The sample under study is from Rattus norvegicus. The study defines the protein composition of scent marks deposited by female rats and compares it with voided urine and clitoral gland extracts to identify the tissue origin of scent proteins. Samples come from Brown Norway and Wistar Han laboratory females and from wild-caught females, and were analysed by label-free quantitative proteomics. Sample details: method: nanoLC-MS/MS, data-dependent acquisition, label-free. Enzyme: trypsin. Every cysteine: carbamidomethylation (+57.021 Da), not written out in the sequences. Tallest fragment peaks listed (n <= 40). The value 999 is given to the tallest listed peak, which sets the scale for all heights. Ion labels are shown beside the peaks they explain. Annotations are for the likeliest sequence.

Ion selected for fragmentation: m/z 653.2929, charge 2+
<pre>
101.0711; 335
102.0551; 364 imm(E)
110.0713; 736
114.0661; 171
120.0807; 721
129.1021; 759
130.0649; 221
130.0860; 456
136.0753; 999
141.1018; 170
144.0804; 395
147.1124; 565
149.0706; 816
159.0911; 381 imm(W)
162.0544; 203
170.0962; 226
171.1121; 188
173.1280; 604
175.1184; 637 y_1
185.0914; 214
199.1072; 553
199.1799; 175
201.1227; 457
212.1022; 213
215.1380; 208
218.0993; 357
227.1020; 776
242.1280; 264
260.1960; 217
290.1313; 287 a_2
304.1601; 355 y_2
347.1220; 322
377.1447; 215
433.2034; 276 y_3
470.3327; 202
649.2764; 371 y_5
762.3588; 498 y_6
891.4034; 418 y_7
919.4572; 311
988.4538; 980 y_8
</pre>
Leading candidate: WMPEITDEER [0.99]
Modifications: none | Formula: C56H84N14O20S | Theoretical neutral mass: 1304.5707 Da | Precursor mass error: +0.4 ppm | Share of listed intensity explained: 27% | Bond coverage: 7 of 9 | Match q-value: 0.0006 | From protein: Afamin (Afm, P36953) | Taxon: Rattus norvegicus | Neutral mass: 1304.571 Da | Order not shown by the fragments: W1-M2, T6-D7